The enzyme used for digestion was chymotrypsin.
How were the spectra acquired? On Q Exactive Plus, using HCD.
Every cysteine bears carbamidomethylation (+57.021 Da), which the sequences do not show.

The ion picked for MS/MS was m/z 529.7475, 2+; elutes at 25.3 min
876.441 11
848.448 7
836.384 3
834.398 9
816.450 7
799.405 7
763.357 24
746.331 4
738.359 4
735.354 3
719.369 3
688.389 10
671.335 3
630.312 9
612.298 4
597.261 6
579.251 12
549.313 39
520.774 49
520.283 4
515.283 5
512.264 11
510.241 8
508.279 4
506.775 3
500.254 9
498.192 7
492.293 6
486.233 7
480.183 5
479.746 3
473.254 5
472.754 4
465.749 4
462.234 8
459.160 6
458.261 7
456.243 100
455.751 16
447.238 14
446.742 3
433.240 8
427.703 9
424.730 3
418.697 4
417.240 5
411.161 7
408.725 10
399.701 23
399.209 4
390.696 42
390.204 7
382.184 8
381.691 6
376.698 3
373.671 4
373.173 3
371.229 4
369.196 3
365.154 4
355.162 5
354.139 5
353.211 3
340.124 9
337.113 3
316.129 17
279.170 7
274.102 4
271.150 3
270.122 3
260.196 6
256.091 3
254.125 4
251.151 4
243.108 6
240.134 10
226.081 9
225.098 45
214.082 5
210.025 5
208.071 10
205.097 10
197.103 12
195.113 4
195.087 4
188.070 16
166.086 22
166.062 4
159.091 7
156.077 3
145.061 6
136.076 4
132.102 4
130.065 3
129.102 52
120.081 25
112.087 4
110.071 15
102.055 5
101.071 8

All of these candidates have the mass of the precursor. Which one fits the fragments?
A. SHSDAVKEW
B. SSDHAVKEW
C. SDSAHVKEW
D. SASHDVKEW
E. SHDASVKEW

(E)

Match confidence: 0.99
Matched peaks: 102.055 (immonium E) | 110.071 (immonium H) | 159.091 (immonium W) | 197.103 (a2+) | 205.097 (y1+) | 225.098 (b2+) | 316.129 (y2-H2O+) | 340.124 (b3+) | 411.161 (b4+) | 418.697 (b8-H2O++) | 427.703 (b8++) | 462.234 (y3+) | 480.183 (b5-H2O+) | 486.233 (y8++) | 498.192 (b5+) | 579.251 (b6-H2O+) | 597.261 (b6+) | 719.369 (y6+) | 834.398 (y7+) | 836.384 (b8-H2O+)